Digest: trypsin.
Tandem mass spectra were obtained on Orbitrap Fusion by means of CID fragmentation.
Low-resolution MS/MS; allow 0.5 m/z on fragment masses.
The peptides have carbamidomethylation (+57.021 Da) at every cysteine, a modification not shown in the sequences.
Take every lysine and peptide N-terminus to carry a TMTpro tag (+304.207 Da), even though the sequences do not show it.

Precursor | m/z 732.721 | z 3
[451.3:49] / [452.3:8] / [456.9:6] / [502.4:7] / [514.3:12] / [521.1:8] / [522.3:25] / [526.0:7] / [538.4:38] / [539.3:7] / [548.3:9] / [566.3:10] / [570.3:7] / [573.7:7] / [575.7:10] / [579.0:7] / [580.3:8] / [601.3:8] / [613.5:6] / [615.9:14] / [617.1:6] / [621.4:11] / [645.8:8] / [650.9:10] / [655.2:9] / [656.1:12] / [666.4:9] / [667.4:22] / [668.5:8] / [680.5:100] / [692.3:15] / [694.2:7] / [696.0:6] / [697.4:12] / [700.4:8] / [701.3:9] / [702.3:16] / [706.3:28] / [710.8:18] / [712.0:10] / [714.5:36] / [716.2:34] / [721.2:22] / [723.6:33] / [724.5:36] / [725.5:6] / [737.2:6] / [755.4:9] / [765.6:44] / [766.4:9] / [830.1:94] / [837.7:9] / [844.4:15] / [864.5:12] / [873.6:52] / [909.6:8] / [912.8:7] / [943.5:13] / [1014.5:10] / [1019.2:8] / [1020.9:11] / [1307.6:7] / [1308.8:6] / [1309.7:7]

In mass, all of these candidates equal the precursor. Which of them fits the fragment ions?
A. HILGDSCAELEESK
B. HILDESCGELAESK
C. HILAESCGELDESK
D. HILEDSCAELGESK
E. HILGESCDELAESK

Answer: D (HILEDSCAELGESK).

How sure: 0.99
Peak labels: y1 at 451.3 | y2 at 538.4 | y3 at 667.4 | y4 at 724.5 | y5 at 837.7 | y10^2+ at 700.4 | b5 at 912.8 | b5^2+ at 456.9 | b7^2+ at 580.3 | b8^2+ at 615.9 | b9^2+ at 680.5 | b10^2+ at 737.2 | b11^2+ at 765.6 | b12^2+ at 830.1 | b13^2+ at 873.6 | b13-18^2+ at 864.5 | y1 13C at 452.3 | y2 13C at 539.3 | y4 13C at 725.5